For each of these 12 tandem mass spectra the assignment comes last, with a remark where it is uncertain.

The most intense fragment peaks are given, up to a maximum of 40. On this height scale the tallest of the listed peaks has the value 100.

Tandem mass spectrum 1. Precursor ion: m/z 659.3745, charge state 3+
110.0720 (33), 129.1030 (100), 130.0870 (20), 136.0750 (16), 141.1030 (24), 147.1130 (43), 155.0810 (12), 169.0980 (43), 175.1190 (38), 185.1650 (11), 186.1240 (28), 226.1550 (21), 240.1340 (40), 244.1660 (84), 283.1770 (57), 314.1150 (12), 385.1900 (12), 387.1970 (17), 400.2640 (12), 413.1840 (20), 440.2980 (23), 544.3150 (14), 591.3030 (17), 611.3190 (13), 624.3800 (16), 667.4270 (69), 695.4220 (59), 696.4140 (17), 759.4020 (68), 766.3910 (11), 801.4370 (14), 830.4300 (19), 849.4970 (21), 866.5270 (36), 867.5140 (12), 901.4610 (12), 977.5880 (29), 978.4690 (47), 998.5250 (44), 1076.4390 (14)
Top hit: RGILPSAPGKPAAPAAGSASAK selected as M+1 (confidence 90%)
Bond coverage: 10 of 21; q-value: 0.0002
Annotation:
129.1030 y1-H2O
130.0870 y1-NH3
147.1130 y1
240.1340 int(PAA)
283.1770 int(PGK)
440.2980 b4
591.3030 y7
624.3800 b6
667.4270 a7
695.4220 b7
759.4020 y9
830.4300 y10
849.4970 b9
901.4610 y11
977.5880 b10
998.5250 y12

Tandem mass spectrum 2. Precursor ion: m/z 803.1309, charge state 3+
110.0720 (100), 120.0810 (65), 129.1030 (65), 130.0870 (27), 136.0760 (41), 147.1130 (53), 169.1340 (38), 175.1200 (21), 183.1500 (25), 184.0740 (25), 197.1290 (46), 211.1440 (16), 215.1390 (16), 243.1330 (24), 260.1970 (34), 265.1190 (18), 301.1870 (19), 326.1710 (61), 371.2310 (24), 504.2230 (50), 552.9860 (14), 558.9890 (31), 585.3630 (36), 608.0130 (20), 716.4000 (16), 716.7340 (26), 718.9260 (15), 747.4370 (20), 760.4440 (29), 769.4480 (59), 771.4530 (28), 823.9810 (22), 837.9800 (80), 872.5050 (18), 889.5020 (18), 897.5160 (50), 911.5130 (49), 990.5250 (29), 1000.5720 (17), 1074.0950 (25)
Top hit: RMTDIINRPILLTHFPVEIK selected as M+1 (confidence 90%)
Bond coverage: 7 of 19; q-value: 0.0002
Annotation:
110.0720 H immonium
120.0810 F immonium
129.1030 y1-H2O
130.0870 y1-NH3
147.1130 y1
169.1340 int(PV-CO)
183.1500 int(PI-CO)
197.1290 int(PV)
211.1440 int(PI)
215.1390 int(LT)
243.1330 int(EI)
260.1970 y2
326.1710 int(PVE)
371.2310 y3-H2O
504.2230 b4
585.3630 y5
718.9260 b12++
760.4440 b13-H2O++
769.4480 b13++
837.9800 b14++
911.5130 b15++
1000.5720 b17-H2O++
1074.0950 b18++

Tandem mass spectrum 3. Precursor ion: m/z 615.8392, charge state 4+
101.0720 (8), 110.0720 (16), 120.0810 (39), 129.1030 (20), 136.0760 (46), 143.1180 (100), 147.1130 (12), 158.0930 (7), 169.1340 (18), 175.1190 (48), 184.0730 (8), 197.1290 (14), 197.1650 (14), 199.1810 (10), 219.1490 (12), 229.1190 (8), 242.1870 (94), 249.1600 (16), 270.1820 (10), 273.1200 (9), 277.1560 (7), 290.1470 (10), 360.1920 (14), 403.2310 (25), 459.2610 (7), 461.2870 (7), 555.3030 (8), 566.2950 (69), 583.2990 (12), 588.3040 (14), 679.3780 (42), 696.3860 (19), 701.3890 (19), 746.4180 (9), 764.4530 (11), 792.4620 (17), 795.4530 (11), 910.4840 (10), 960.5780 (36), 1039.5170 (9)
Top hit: VFQAHIVDEKLDGTILLYIDR selected as M+2 (confidence 99%)
Bond coverage: 11 of 20; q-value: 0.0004
Annotation:
101.0720 Q immonium
110.0720 H immonium
120.0810 F immonium
136.0760 Y immonium
158.0930 y1-NH3
175.1190 y1
219.1490 a2
229.1190 int(LD)
242.1870 int(KL)
249.1600 int(LY-CO)
273.1200 y2-NH3
277.1560 int(LY)
290.1470 y2
403.2310 y3
555.3030 y14+++
566.2950 y4
583.2990 b5
679.3780 y5
696.3860 b6
792.4620 y6
795.4530 b7
910.4840 b8
1039.5170 b9

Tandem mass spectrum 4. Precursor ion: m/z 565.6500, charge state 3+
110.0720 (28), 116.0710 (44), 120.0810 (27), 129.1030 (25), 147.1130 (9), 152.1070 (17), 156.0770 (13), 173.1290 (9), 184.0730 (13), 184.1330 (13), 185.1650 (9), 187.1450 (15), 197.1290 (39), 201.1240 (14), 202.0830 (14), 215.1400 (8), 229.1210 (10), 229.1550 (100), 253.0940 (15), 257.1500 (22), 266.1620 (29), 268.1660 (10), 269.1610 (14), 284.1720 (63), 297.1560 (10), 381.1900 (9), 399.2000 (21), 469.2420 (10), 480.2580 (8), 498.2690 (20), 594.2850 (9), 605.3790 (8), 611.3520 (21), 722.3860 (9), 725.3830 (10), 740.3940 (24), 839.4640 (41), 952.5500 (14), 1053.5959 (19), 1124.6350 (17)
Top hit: LE(+14.02)GGSLATIVEIVDHK (confidence 90%)
Bond coverage: 11 of 15; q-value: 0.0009
Annotation:
110.0720 H immonium
129.1030 y1-H2O
147.1130 y1
173.1290 int(SL-CO)
184.0730 int(GGS-H2O)
187.1450 int(TI-CO)
197.1290 int(TI-H2O)
201.1240 int(SL)
202.0830 int(GGS)
215.1400 int(TI)
229.1210 int(VE)
229.1550 a2
253.0940 int(DH)
257.1500 b2
266.1620 y2-H2O
284.1720 y2
381.1900 y3-H2O
399.2000 y3
480.2580 y4-H2O
498.2690 y4
611.3520 y5
722.3860 y6-H2O
725.3830 b8-H2O
740.3940 y6
839.4640 y7
952.5500 y8
1053.5959 y9
1124.6350 y10

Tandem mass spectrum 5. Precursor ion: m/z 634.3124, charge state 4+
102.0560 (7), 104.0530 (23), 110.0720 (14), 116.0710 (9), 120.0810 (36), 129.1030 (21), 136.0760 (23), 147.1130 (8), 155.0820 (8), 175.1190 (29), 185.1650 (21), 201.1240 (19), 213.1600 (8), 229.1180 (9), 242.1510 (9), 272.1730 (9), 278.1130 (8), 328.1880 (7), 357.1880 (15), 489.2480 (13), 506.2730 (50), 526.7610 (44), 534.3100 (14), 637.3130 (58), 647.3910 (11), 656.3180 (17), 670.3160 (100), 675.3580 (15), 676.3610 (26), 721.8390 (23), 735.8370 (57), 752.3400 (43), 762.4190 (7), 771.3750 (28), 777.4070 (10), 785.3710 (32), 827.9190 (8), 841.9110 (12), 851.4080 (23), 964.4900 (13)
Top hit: AREPRPTEDGTEMVLVDMPSFR selected as M+1 (confidence 90%)
Bond coverage: 10 of 21; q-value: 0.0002
Annotation:
102.0560 E immonium
104.0530 M immonium
120.0810 F immonium
175.1190 y1
185.1650 int(VL-CO)
213.1600 int(VL)
328.1880 int(LVD)
357.1880 b3
489.2480 y4-NH3
506.2730 y4
526.7610 b9++
637.3130 y5
670.3160 b12++
735.8370 b13++
752.3400 y6
785.3710 b14++
841.9110 b15++
851.4080 y7
964.4900 y8

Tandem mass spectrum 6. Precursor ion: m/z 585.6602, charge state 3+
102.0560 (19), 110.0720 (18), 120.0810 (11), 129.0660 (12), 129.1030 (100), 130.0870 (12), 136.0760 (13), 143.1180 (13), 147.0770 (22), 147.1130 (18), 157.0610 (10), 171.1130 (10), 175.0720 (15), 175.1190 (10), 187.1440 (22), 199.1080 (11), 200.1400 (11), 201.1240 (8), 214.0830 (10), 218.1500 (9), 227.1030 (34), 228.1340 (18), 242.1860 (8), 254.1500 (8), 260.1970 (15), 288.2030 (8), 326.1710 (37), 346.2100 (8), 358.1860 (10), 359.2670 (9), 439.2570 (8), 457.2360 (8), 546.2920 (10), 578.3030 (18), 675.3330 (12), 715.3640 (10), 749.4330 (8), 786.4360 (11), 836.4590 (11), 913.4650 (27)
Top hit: IKLNLSATPTHGAQFR selected as M+1 (confidence 75%); alternatively IKLN(+0.98)LSATPTHGAQFR (confidence 10%)
A deamidated peptide is hard to tell from a heavier isotope of the unmodified one.
Annotation (best match):
110.0720 H immonium
120.0810 F immonium
175.1190 y1
242.1860 b2
358.1860 y6++
457.2360 y8++
578.3030 y5
715.3640 y6
913.4650 y8

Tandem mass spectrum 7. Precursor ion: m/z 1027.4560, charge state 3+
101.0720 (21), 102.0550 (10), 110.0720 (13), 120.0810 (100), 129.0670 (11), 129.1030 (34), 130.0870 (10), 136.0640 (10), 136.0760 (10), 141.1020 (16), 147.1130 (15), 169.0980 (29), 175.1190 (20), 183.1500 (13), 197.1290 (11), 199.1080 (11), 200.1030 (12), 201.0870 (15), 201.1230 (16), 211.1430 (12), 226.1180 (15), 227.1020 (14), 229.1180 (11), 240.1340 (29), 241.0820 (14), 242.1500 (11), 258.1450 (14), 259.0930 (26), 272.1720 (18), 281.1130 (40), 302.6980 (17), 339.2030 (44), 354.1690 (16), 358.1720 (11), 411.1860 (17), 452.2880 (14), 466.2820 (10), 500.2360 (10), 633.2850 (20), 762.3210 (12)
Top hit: EELGAPLQIVTGAQALADDS(+79.97)EEEGNDAEK selected as M+1 (confidence 45%); alternatively EELGAPLQIVT(+79.97)GAQALADDSEEEGNDAEK selected as M+1 (confidence 10%)
Localization is not certain.
Annotation (best match):
101.0720 Q immonium
102.0550 a1
129.1030 y1-H2O
130.0870 y1-NH3
147.1130 y1
226.1180 int(GAP)
241.0820 b2-H2O
242.1500 int(LGA)
258.1450 y2-H2O
259.0930 b2
339.2030 int(PLQ)
354.1690 b3-H2O
358.1720 int(TGAQ)
411.1860 b4-H2O
452.2880 int(PLQI)
500.2360 b5
633.2850 y6
762.3210 y7

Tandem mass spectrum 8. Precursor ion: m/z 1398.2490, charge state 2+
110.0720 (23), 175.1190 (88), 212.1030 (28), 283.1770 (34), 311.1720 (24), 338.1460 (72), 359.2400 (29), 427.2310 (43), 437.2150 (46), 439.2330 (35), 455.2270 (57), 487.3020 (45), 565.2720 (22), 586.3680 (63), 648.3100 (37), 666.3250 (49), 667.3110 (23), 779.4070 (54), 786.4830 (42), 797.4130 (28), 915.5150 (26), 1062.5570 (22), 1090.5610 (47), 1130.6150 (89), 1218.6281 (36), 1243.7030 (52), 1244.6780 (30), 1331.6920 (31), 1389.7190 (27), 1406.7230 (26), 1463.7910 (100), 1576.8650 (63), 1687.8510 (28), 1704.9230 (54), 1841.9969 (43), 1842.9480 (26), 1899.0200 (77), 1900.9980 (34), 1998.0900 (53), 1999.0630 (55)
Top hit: SGPGGVQTIVGHQLGYISQETVVQALR selected as M+1 (confidence 99%)
Bond coverage: 15 of 26; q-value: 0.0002
Annotation:
110.0720 H immonium
175.1190 y1
212.1030 int(GPG)
311.1720 int(PGGV)
338.1460 b5-H2O
359.2400 y3
427.2310 a6
437.2150 b6-H2O
439.2330 int(PGGVQ)
455.2270 b6
487.3020 y4
565.2720 b7-H2O
586.3680 y5
666.3250 b8-H2O
667.3110 b8-NH3
779.4070 b9-H2O
786.4830 y7
797.4130 b9
915.5150 y8
1090.5610 b12
1130.6150 y10
1218.6281 b13
1243.7030 y11
1331.6920 b14
1389.7190 y12-NH3
1463.7910 y13
1576.8650 y14
1704.9230 y15
1841.9969 y16
1899.0200 y17
1998.0900 y18

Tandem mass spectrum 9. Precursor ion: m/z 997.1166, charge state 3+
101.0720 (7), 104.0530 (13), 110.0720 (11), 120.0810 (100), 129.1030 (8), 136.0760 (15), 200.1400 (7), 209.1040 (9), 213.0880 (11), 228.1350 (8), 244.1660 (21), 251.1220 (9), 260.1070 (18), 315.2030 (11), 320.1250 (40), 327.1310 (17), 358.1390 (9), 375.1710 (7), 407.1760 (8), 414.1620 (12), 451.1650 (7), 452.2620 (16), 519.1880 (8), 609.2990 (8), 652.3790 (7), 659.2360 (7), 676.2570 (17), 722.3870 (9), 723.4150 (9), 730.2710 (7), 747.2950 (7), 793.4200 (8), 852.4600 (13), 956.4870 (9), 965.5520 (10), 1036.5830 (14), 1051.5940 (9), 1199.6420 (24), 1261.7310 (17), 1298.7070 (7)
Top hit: GDFMQMSFPDN(+0.98)SFDAVYAIEATVHAPK (confidence 55%); alternatively GDFMQMSFPDNSFDAVYAIEATVHAPK selected as M+1 (confidence 25%); alternatively GDFMQ(+0.98)MSFPDNSFDAVYAIEATVHAPK (confidence 10%)
A deamidated peptide is hard to tell from a heavier isotope of the unmodified one.
Annotation (best match):
101.0720 Q immonium
104.0530 M immonium
110.0720 H immonium
120.0810 F immonium
129.1030 y1-H2O
136.0760 Y immonium
209.1040 int(HA)
213.0880 int(PD)
244.1660 y2
260.1070 int(MQ)
315.2030 y3
320.1250 b3
407.1760 int(FMQ)
451.1650 b4
452.2620 y4
652.3790 y6
723.4150 y7
852.4600 y8
965.5520 y9
1036.5830 y10
1199.6420 y11
1298.7070 y12

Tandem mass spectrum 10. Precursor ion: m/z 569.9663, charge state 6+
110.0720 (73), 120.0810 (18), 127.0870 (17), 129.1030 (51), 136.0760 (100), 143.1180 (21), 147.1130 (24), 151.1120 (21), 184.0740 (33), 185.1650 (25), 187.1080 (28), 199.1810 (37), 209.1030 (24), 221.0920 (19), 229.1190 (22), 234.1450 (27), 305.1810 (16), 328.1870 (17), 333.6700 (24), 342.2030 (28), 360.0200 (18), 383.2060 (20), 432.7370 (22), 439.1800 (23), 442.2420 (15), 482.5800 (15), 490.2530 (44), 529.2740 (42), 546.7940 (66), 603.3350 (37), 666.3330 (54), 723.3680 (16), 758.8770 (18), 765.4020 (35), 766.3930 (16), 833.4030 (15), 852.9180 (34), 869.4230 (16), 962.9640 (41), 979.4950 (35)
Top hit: YGPPEDLKELVDTAHAMGIAVLLDVVHSHASK selected as M+2 (confidence 90%)
Bond coverage: 14 of 31; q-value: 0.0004
Annotation:
110.0720 H immonium
129.1030 y1-H2O
136.0760 Y immonium
147.1130 y1
209.1030 int(AH)
221.0920 b2
229.1190 int(DL)
234.1450 y2
305.1810 y3
328.1870 int(LVD)
333.6700 y6++
342.2030 int(ELV)
383.2060 y7++
432.7370 y8++
439.1800 int(PPED)
442.2420 y4
490.2530 y9++
529.2740 y5
546.7940 y10++
603.3350 y11++
666.3330 y6
765.4020 y7
833.4030 b15++
962.9640 b18++
979.4950 y9

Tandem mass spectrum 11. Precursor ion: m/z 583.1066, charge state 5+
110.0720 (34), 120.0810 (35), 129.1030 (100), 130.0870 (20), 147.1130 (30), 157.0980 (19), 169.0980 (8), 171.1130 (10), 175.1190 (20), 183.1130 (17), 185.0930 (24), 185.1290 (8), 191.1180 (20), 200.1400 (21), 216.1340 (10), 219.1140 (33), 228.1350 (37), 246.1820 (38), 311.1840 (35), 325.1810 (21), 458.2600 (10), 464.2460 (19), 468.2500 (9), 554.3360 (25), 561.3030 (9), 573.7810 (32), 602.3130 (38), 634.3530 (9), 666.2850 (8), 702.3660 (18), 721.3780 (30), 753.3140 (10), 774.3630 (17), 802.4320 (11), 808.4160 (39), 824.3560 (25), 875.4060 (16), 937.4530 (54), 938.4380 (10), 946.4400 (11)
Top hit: SPVQQTKPSPAPTSTTADSKVESKPDVK selected as M+1 (confidence 85%)
Bond coverage: 6 of 27; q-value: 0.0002
Annotation:
129.1030 y1-H2O
130.0870 y1-NH3
147.1130 y1
157.0980 a2
185.0930 b2
246.1820 y2
458.2600 y4
468.2500 b9-H2O++
561.3030 b11++
802.4320 y7

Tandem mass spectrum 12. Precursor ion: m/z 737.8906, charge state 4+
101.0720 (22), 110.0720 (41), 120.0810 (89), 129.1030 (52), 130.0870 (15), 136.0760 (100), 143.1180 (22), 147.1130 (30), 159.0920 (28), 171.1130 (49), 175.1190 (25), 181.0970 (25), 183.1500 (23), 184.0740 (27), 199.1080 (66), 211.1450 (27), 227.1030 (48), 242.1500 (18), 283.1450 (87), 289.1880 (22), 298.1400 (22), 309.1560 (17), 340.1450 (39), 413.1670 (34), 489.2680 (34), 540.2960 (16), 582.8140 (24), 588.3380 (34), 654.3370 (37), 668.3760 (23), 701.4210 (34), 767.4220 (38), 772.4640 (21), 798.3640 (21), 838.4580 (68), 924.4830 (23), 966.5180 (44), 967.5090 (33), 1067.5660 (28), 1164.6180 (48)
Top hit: MAHVDMLKPTWPLLPEADQALVAEAAK selected as M+3 (confidence 90%)
Bond coverage: 8 of 26; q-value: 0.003
Annotation:
101.0720 Q immonium
110.0720 H immonium
129.1030 y1-H2O
130.0870 y1-NH3
147.1130 y1
159.0920 W immonium
289.1880 y3
298.1400 int(PEA)
340.1450 b3
413.1670 int(PEAD)
489.2680 y5
588.3380 y6
701.4210 y7
772.4640 y8
798.3640 b7

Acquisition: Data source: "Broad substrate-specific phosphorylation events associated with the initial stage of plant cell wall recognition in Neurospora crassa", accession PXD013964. Source organism: Neurospora crassa. The digest was prepared with trypsin. Instrument = Q Exactive.